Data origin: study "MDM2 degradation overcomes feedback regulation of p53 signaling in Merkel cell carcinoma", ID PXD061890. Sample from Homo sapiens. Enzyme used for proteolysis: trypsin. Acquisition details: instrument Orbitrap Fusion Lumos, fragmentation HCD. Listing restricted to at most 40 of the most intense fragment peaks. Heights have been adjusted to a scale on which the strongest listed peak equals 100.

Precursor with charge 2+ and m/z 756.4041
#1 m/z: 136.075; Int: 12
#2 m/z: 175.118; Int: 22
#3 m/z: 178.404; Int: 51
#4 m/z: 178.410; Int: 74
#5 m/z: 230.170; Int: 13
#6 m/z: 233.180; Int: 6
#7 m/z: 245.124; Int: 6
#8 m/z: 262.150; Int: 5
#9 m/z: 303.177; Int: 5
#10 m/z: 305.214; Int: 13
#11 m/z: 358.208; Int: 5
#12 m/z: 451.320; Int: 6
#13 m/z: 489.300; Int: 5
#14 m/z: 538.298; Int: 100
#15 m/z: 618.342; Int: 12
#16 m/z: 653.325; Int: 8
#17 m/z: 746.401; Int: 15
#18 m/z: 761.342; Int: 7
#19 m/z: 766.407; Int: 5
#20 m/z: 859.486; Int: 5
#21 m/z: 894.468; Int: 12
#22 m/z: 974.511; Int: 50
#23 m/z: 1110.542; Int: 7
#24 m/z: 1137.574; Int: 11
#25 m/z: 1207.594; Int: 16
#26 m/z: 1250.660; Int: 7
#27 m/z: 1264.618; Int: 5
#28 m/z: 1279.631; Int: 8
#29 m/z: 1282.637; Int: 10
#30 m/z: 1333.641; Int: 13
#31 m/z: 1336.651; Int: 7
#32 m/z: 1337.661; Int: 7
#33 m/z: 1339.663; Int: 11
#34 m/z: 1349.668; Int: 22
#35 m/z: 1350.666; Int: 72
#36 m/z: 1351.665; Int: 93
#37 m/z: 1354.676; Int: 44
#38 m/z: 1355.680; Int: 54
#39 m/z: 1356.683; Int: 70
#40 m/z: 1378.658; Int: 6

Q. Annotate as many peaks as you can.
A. y1 +R = 175.12, y2 +S = 262.15, y4 +YL = 538.30, y5 +D = 653.33, y6 +L = 766.41, y7 +Q = 894.47, y9 +SE = 1110.54, b2 +(+304.21)-PS = 489.30, b3 +E = 618.34, b4 +Q = 746.40, b5 +L = 859.49, b6 +D = 974.51, b7 +Y = 1137.57, b8 +L = 1250.66, y2-NH3 = 245.12, y3-NH3 = 358.21, imm(Y) = 136.08, whole tag = 305.21

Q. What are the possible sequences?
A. (+304.21)-PSEQLDYLSR (prob. 0.99)

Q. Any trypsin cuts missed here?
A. Count: 0.

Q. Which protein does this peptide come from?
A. Double-stranded RNA-binding protein Staufen homolog 1 (STAU1, O95793), residues 489 to 498.

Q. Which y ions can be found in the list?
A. y1, y2, y4, y5, y6, y7 and y9.

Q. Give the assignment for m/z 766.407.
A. m/z 766.407 is due to y6, that is, the last 6 residues (LDYLSR), charge 1+.